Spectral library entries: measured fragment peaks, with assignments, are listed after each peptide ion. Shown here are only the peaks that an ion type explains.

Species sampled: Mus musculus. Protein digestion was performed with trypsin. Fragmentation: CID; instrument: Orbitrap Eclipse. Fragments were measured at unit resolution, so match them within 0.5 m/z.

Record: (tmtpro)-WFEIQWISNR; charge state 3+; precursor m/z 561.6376
289.16, 10 y2; 338.40, 21 y5(2+); 376.27, 64 y3; 377.23, 13 y3 iso1; 384.31, 10 b3(2+); 402.28, 21 y6(2+)
440.96, 100 b4(2+); 450.02, 6 y7-H2O(2+); 458.99, 19 y7(2+); 489.40, 48 y4; 490.49, 16 y4 iso1; 504.75, 19 b5(2+)
597.79, 44 b6(2+); 638.40, 6 b2; 654.67, 85 b7(2+); 675.36, 74 y5; 676.45, 39 y5 iso1; 698.20, 30 b8(2+)
767.47, 74 b3; 768.39, 31 b3 iso1; 803.48, 30 y6; 880.51, 22 b4; 881.48, 10 b4 iso1; 916.48, 4 y7
1008.58, 35 b5; 1009.56, 26 b5 iso1
Confidence: 99%

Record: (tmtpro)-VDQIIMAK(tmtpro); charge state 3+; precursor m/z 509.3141
327.41, 10 y3(2+); 380.73, 10 b4(2+); 383.87, 10 y4(2+); 437.41, 100 b5(2+); 451.42, 42 y1; 522.57, 31 y2
538.42, 43 b7(2+); 647.42, 4 b3; 653.56, 28 y3; 760.58, 24 b4; 873.56, 17 b5; 874.56, 3 b5 iso1
Confidence: 90%

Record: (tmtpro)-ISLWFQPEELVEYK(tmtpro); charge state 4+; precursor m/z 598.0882
307.76, 22 y2(2+); 372.23, 11 y3(2+); 402.95, 21 b4(2+); 451.37, 100 y1; 614.48, 45 y2; 615.62, 13 y2 iso1
618.42, 24 b3; 655.87, 49 y8(2+); 717.96, 15 b9(2+); 720.17, 34 y9(2+); 743.53, 18 y3; 744.36, 11 y3 iso1
774.75, 70 b10(2+); 793.43, 24 y10(2+); 804.47, 42 b4; 805.51, 16 b4 iso1; 824.31, 64 b11(2+); 888.90, 32 b12(2+)
951.48, 13 b5; 1079.60, 16 b6; 1080.64, 9 b6 iso1
Confidence: 99%